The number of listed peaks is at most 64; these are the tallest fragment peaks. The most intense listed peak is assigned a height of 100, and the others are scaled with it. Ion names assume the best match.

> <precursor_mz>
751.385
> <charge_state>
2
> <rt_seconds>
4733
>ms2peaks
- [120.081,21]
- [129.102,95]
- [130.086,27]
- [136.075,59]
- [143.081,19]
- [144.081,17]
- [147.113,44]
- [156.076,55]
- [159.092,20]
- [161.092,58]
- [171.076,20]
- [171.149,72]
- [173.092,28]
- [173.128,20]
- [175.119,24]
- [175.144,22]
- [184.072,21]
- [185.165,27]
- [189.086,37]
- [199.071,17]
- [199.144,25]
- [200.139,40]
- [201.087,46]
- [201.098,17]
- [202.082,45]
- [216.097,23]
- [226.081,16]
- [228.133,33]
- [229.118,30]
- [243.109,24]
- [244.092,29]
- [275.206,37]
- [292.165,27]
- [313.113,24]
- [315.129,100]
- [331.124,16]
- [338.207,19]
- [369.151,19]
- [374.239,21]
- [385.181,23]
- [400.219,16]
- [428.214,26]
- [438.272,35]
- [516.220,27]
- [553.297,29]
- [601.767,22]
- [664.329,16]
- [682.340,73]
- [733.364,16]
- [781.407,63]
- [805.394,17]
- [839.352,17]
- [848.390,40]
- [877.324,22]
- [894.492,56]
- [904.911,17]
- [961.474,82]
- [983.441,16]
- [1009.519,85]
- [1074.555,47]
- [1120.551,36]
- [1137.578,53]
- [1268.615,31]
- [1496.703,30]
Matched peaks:
ion	m/z
y1 +K	147.113
y3 +NI	374.239
y6 +NNM	733.364
y7 +D	848.390
y8 +L	961.474
y9 +L	1074.555
b2 +AE	201.087
b3 +N	315.129
b4 +L	428.214
y1-H2O	129.102
y1-NH3	130.086
a2	173.092
a4	400.219
Top hit: AENLLLDNNMNIK
Estimated probability: 99%
Other contenders: -
Mods: none
Theoretical neutral mass: 1500.7606 Da
Backbone bonds with an ion: 8 of 12
Protein match: Serine/threonine-protein kinase SIK2 (SIK2, Q9H0K1)
Order not fixed by the main ion series: A1-E2, N8-M10, N11-I12

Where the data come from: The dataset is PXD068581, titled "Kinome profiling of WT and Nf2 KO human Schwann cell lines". Species: Homo sapiens. Kinome profiling of an immortalized human Schwann cell line (02.3 2lambda) comparing a control line with three NF2 knockout clones generated by CRISPR-Cas9, to find kinases altered by NF2 loss in schwannoma models. Kinases were enriched by multiplexed inhibitor beads and measured by LC-MS/MS. The sample: strain: hTERT ipn02.3 2lambda Schwann cell line; material: cultured Schwann cells; genotype: NF2 knockout; clone: NF2 knockout clone 3; medium: DMEM with 10% fetal bovine serum; extract: multiplexed kinase inhibitor bead (MIB) enrichment. The digest was prepared with trypsin. The fragmentation method was HCD, and the measurements were made on Q Exactive HF.